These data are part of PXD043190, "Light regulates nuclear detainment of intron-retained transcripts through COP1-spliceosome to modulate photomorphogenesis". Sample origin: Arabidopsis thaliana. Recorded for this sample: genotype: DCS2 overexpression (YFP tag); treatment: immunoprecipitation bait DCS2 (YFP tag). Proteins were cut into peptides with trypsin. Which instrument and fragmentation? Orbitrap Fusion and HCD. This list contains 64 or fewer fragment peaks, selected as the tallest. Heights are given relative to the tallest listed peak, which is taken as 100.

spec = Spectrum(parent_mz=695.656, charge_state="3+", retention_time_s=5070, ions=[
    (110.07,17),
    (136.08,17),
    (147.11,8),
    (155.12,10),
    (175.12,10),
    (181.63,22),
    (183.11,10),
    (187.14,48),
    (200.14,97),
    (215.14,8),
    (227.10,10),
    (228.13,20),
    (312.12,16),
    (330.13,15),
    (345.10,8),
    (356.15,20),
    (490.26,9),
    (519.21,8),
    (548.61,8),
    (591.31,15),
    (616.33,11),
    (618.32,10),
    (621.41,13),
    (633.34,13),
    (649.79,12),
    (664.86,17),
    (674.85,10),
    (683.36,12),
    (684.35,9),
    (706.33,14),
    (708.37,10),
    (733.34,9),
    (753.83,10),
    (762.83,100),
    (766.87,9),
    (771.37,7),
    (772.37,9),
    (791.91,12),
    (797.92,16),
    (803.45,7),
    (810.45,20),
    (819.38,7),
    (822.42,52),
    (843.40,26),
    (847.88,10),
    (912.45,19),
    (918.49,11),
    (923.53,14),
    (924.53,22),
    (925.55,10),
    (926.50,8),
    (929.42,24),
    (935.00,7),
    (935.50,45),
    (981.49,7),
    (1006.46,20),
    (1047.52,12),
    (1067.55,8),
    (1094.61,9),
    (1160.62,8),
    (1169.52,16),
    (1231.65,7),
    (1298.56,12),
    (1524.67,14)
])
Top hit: NIYGLPEEYYHDSELSR (firm, 99%)
PTMs: none
Formula: C93H133N23O32
Monoisotopic mass: 2083.9487 Da
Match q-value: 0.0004
Observed mass: 2083.946 Da
Marked peaks: y1 (175.12), y5 (591.31), y6 (706.33), y7 (843.40), y8 (1006.46), y9 (1169.52), y10 (1298.56), y10^2 (649.79), y12 (1524.67), y12^2 (762.83), y13^2 (819.38), y14^2 (847.88), y15^2 (929.42), b2 (228.13), y12-18^2 (753.83), a2 (200.14), int PE (227.10), int PEE (356.15), int PEEY (519.21), immonium H (110.07), immonium Y (136.08)